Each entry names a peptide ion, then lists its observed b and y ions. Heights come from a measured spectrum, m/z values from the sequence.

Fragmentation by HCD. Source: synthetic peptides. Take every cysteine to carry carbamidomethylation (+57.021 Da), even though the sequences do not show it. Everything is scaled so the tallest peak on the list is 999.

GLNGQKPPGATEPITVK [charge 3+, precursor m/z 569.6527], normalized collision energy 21
147.113|12 <y1>; 171.113|204 <b2>; 246.181|5 <y2>; 279.186|28 <y5(2+)>; 285.156|76 <b3>; 342.177|31 <b4>; 343.708|5 <y6(2+)>; 347.229|9 <y3>;
348.195|13 <b7(2+)>; 394.232|69 <y7(2+)>; 396.722|10 <b8(2+)>; 425.233|8 <b9(2+)>; 429.750|12 <y8(2+)>; 460.751|32 <b10(2+)>; 470.236|18 <b5>; 506.787|31 <y10(2+)>;
511.275|29 <b11(2+)>; 555.314|100 <y11(2+)>; 557.366|214 <y5>; 575.796|35 <b12(2+)>; 598.331|18 <b6>; 619.361|133 <y12(2+)>; 683.390|89 <y13(2+)>; 686.408|59 <y6>;
695.383|11 <b7>; 711.901|491 <y14(2+)>; 768.923|999 <y15(2+)>; 780.923|3 <b16(2+)>; 787.456|92 <y7>; 849.458|14 <b9>; 858.493|18 <y8>; 915.515|28 <y9>;
920.495|31 <b10>; 1012.567|19 <y10>; 1021.543|4 <b11>; 1109.620|47 <y11>; 1150.585|5 <b12>

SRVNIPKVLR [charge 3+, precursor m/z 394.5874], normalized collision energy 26
175.119|91 <y1>; 229.130|61 <b4(2+)>; 244.140|21 <b2>; 285.672|27 <b5(2+)>; 288.203|92 <y2>; 306.713|779 <y5(2+)>; 334.198|28 <b6(2+)>; 343.209|34 <b3>;
363.255|13 <y6(2+)>; 387.271|466 <y3>; 420.277|13 <y7(2+)>; 447.780|20 <b8(2+)>; 457.252|999 <b4>; 469.811|55 <y8(2+)>; 504.322|16 <b9(2+)>; 515.366|379 <y4>;
570.336|730 <b5>; 612.419|931 <y5>; 795.484|19 <b7>

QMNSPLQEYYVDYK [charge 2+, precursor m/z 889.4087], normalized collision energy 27
147.113|119 <y1>; 260.106|345 <b2>; 310.176|588 <y2>; 374.149|137 <b3>; 425.203|347 <y3>; 461.181|133 <b4>; 524.271|210 <y4>; 659.322|384 <y10(2+)>;
687.335|271 <y5>; 702.838|133 <y11(2+)>; 850.398|303 <y6>; 979.441|322 <y7>; 1091.483|39 <b9>; 1107.499|335 <y8>; 1220.583|128 <y9>; 1317.636|999 <y10>;
1404.668|331 <y11>; 1518.711|466 <y12>

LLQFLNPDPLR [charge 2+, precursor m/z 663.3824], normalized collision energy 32
175.119|85 <y1>; 227.175|227 <b2>; 288.203|8 <y2>; 299.171|26 <y5(2+)>; 355.234|319 <b3>; 356.193|16 <y6(2+)>; 385.256|999 <y3>; 500.283|54 <y4>;
502.302|125 <b4>; 550.298|13 <y9(2+)>; 597.336|732 <y5>; 606.840|3 <y10(2+)>; 615.386|29 <b5>; 711.378|570 <y6>; 729.429|19 <b6>; 824.462|461 <y7>;
971.531|603 <y8>; 1099.589|304 <y9>; 1212.674|19 <y10>

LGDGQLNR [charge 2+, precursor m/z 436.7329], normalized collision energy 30
171.113|197 <b2>; 175.119|116 <y1>; 286.140|70 <b3>; 289.162|110 <y2>; 343.161|24 <b4>; 380.191|51 <y7(2+)>; 402.246|190 <y3>; 471.220|16 <b5>;
530.305|78 <y4>; 584.304|43 <b6>; 587.326|411 <y5>; 702.353|428 <y6>; 759.374|999 <y7>

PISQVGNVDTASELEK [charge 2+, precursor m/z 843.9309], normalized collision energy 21
147.113|206 <y1>; 276.155|140 <y2>; 298.176|264 <b3>; 389.239|158 <y3>; 426.235|501 <b4>; 518.282|58 <y4>; 525.303|928 <b5>; 582.325|91 <b6>;
605.314|163 <y5>; 631.317|47 <y12(2+)>; 676.351|58 <y6>; 696.367|77 <b7>; 738.862|458 <y14(2+)>; 777.399|214 <y7>; 795.436|313 <b8>; 892.426|559 <y8>;
910.463|151 <b9>; 991.494|204 <y9>; 1011.511|54 <b10>; 1082.548|50 <b11>; 1105.537|161 <y10>; 1162.559|999 <y11>; 1261.627|374 <y12>; 1298.622|80 <b13>;
1389.686|80 <y13>; 1476.718|386 <y14>; 1540.749|68 <b15>

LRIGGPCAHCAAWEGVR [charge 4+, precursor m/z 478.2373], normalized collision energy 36
175.119|450 <y1>; 249.163|102 <b5(2+)>; 270.192|38 <b2>; 274.187|72 <y2>; 331.209|999 <y3>; 460.251|699 <y4>; 481.753|428 <b9(2+)>; 497.319|279 <b5>;
561.768|714 <b10(2+)>; 597.287|613 <b11(2+)>; 632.806|290 <b12(2+)>; 646.331|347 <y5>; 754.403|81 <b7>; 788.405|24 <y7>; 825.440|390 <b8>; 948.436|52 <y8>;
962.499|174 <b9>

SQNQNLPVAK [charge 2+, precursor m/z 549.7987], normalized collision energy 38
147.113|155 <y1>; 216.098|360 <b2>; 218.150|416 <y2>; 317.218|82 <y3>; 330.141|48 <b3>; 414.271|999 <y4>; 458.199|18 <b4>; 527.355|135 <y5>;
572.242|14 <b5>; 641.398|106 <y6>; 685.326|16 <b6>; 769.457|36 <y7>; 782.379|6 <b7>; 883.500|110 <y8>

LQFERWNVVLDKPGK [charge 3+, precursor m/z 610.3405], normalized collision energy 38
147.113|134 <y1>; 204.134|202 <y2>; 242.150|203 <b2>; 301.187|999 <y3>; 329.200|13 <y6(2+)>; 389.218|10 <b3>; 429.282|204 <y4>; 487.746|30 <b7(2+)>;
537.280|12 <b8(2+)>; 544.309|96 <y5>; 656.380|19 <y11(2+)>; 657.393|209 <y6>; 674.362|39 <b5>; 720.902|19 <y12(2+)>; 756.461|118 <y7>; 794.436|130 <y13(2+)>;
855.530|14 <y8>; 858.465|21 <y14(2+)>; 860.441|30 <b6>; 974.484|164 <b7>; 1073.553|54 <b8>; 1172.621|25 <b9>; 1400.732|14 <b11>